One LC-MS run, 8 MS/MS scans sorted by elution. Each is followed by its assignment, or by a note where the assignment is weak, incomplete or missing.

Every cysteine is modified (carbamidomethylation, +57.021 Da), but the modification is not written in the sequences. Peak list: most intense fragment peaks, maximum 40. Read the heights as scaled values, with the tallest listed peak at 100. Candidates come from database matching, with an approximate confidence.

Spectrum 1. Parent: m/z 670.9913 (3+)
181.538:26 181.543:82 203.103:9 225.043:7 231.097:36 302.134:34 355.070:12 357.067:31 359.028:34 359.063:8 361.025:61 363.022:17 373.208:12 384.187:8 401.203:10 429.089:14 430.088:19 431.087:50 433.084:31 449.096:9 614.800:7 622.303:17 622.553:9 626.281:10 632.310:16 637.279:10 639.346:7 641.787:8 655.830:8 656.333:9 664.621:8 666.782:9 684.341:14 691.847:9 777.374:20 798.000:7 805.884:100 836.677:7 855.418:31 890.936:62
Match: TEAVGGEGPREPGAAGGAAGGSR (prob. 0.90)
Intensity explained: 42%
From protein: Protein spire homolog 1 (SPIRE1, Q08AE8)
Residues the ladder does not order: T1-E2, G6-E7, P9-A15, G16-R23
Fragment matches: a2 at 203.10 | b2 at 231.10 | b3 at 302.13 | a4 at 373.21 | b4 at 401.20 | b7-H2O at 626.28 | y8 at 632.31 | y15++ at 655.83 | y15++ iso1 at 656.33 | y16++ at 684.34 | y18++ at 777.37 | y19++ at 805.88 | y20++ at 855.42 | y21++ at 890.94

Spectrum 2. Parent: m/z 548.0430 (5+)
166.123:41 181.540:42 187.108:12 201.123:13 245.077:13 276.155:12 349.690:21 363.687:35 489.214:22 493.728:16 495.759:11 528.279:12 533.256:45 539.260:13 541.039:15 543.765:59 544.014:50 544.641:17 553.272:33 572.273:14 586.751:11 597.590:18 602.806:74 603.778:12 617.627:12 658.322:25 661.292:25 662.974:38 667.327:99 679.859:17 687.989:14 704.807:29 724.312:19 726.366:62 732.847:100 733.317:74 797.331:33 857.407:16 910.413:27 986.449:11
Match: ESEDKPEIEDVGSDEEEEKKDGDK (prob. 0.90)
Intensity explained: 23%
From protein: Heat shock protein HSP 90-alpha (HSP90AA1, P07900)
Residues the ladder does not order: E1-D10, E16-K24
Fragment matches: y13+++ at 489.21 | y9++ at 539.26 | precursor-NH3^5 at 544.64 | b10++ at 586.75 | y10++ at 603.78 | y11++ at 661.29 | y12++ at 704.81 | y13-H2O++ at 724.31 | y13++ at 733.32 | b7-H2O at 797.33 | b8-H2O at 910.41

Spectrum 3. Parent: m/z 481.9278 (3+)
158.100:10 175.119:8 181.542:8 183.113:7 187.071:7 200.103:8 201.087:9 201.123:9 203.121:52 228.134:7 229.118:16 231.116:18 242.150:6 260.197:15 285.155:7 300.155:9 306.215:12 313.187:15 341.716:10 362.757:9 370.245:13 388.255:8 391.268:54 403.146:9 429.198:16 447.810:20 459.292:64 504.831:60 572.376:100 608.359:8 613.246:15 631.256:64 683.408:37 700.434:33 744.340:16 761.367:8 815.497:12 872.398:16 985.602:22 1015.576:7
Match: LDAESDLQLAQIK (prob. 0.99)
Intensity explained: 60%
From protein: Proteasome activator complex subunit 4 (PSME4, Q14997)
Residues the ladder does not order: L1-D2, S5-D6, I12-K13
Fragment matches: internal DA at 187.07 | internal AQ at 200.10 | internal AE at 201.09 | a2 at 201.12 | b2 at 229.12 | internal LQ at 242.15 | y2 at 260.20 | b3 at 300.16 | internal QLA at 313.19 | y3-H2O at 370.25 | y3 at 388.26 | internal DAES at 403.15 | b4 at 429.20 | y4 at 459.29 | y5 at 572.38 | b6-H2O at 613.25 | b6 at 631.26 | y6-NH3 at 683.41 | y6 at 700.43 | b7 at 744.34 | b8 at 872.40 | y9 at 1015.58

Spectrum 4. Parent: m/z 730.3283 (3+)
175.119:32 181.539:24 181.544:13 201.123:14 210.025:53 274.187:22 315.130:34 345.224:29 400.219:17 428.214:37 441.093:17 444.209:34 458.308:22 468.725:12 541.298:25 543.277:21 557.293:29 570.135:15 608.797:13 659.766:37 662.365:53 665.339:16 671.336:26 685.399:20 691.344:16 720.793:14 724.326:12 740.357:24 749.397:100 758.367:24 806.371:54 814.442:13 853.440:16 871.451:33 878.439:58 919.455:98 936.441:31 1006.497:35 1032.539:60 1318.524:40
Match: not identified

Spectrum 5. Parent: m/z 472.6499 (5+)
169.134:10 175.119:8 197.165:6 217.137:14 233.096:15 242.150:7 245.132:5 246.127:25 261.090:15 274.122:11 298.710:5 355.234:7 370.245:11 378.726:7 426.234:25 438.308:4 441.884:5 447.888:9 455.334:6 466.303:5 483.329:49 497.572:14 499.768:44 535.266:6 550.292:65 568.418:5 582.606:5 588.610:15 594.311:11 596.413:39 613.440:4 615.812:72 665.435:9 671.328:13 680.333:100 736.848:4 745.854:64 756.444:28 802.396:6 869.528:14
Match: KIQLLCLMEMTFTRPANHR (prob. 0.99)
Intensity explained: 93%
From protein: 26S proteasome non-ATPase regulatory subunit 13 (PSMD13, Q9UNM6)
Residues the ladder does not order: K1-Q3, T13-R14, P15-H18
Fragment matches: y1 at 175.12 | internal LM-CO at 217.14 | internal MT at 233.10 | internal IQ at 242.15 | internal LM at 245.13 | internal LC-CO at 246.13 | internal ME at 261.09 | internal LC at 274.12 | b5++ at 298.71 | internal IQL at 355.23 | b3 at 370.25 | b6++ at 378.73 | y7++ at 426.23 | a4 at 455.33 | b4-NH3 at 466.30 | b4 at 483.33 | y12+++ at 497.57 | y8++ at 499.77 | y13+++ at 535.27 | y9++ at 550.29 | a5 at 568.42 | y14+++ at 588.61 | y5 at 594.31 | b5 at 596.41 | y10++ at 615.81 | y11-H2O++ at 671.33 | y11++ at 680.33 | y12-H2O++ at 736.85 | y12++ at 745.85 | b6 at 756.44 | y13++ at 802.40 | b7 at 869.53

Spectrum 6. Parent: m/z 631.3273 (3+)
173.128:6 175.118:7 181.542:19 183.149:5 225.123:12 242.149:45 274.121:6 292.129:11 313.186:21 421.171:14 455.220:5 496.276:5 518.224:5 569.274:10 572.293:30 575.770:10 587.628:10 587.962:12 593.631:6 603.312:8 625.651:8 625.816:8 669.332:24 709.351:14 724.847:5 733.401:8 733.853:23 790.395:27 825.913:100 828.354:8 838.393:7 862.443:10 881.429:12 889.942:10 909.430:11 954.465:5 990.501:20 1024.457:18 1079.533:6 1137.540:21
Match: no confident match

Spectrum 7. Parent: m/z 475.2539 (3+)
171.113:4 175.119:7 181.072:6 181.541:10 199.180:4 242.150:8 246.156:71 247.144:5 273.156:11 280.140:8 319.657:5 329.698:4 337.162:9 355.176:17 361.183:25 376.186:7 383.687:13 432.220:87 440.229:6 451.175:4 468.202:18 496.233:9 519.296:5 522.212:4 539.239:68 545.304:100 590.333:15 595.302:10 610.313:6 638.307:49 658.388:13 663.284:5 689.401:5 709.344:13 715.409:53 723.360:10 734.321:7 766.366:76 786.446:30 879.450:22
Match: LAGVFLGGRSM[Oxidation]GSR (prob. 0.70); or LAGVFGLGRSM[Oxidation]GSR (prob. 0.10)
Fragment matches (best match): y1 at 175.12 | b3 at 242.15 | y6++ at 355.18 | y7++ at 383.69 | b7 at 658.39 | y6 at 709.34 | b8 at 715.41 | y7 at 766.37

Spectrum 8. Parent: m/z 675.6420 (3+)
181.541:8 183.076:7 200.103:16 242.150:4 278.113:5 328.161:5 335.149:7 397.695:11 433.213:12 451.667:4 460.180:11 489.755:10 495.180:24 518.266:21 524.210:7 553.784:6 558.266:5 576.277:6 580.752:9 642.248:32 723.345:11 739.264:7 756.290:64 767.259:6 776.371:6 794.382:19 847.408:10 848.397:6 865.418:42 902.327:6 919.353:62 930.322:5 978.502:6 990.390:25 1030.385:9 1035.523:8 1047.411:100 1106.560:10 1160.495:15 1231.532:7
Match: AQQTFFAALGAYNFCCR (prob. 0.99)
Intensity explained: 88%
From protein: Proteasome activator complex subunit 4 (PSME4, Q14997)
Residues the ladder does not order: A1-Q2, T4-F5, C16-R17
Fragment matches: b2-NH3 at 183.08 | b2 at 200.10 | internal ALG at 242.15 | internal YN at 278.11 | b3 at 328.16 | y2 at 335.15 | y6-NH3++ at 451.67 | y6++ at 460.18 | y3 at 495.18 | y8++ at 524.21 | b5-H2O at 558.27 | b5 at 576.28 | y9++ at 580.75 | y4 at 642.25 | b6 at 723.35 | y5-NH3 at 739.26 | y5 at 756.29 | b7-H2O at 776.37 | b7 at 794.38 | b8-H2O at 847.41 | b8-NH3 at 848.40 | b8 at 865.42 | y6-NH3 at 902.33 | y6 at 919.35 | b9 at 978.50 | y7 at 990.39 | y8-NH3 at 1030.39 | b10 at 1035.52 | y8 at 1047.41 | b11 at 1106.56 | y9 at 1160.50 | y10 at 1231.53

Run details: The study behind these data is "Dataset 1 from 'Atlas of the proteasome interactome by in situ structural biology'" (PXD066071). Species: Homo sapiens. In situ photo-crosslinking (SDA, UV) of HCT116 cells with a tagged proteasome subunit, followed by pull-down and crosslinking mass spectrometry to map proteasome interactions. These runs are size-exclusion fractions of enriched crosslinked peptides from the 26S proteasome, measured with a BoxCar method. Sample details: treatment: in situ SDA crosslinking with UV; fraction: SEC fraction 8. Digestion protease: trypsin. Acquisition was done on Orbitrap Eclipse.